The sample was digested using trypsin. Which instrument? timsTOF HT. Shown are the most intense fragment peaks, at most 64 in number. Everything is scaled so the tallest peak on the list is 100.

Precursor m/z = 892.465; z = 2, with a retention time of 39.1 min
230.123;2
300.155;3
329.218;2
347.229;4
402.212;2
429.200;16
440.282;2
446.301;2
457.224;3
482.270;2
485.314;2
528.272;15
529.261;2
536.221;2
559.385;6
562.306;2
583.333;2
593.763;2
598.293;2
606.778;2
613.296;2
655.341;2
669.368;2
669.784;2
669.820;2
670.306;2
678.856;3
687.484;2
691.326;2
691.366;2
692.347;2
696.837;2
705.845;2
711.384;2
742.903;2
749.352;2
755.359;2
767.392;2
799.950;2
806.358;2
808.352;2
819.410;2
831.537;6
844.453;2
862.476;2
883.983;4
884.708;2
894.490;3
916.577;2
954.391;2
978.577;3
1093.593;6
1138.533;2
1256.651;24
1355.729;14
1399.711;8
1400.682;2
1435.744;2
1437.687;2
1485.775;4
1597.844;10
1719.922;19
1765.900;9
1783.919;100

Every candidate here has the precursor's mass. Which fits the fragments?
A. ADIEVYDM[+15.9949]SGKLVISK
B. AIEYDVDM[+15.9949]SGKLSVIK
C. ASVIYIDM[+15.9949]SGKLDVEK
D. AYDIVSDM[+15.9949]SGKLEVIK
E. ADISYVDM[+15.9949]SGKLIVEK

A - ADIEVYDM[+15.9949]SGKLVISK. Per candidate, the matched b and y ions number 18 for A, 10 for B, 1 for C, 1 for D and 3 for E.

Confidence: 99%
Peak labels: 347.23 y3 | 446.30 y4 | 559.39 y5 | 687.48 y6 | 831.54 y8 | 978.58 y9 | 1093.59 y10 | 1256.65 y11 | 1355.73 y12 | 1597.84 y14 | 300.16 b3 | 429.20 b4 | 528.27 b5 | 691.33 b6 | 806.36 b7 | 669.82 b12^2 | 1437.69 b13 | 819.41 b15^2 | 329.22 y3-H2O | 669.37 y12-H2O^2 | 767.39 b14-NH3^2 | 1783.92 parent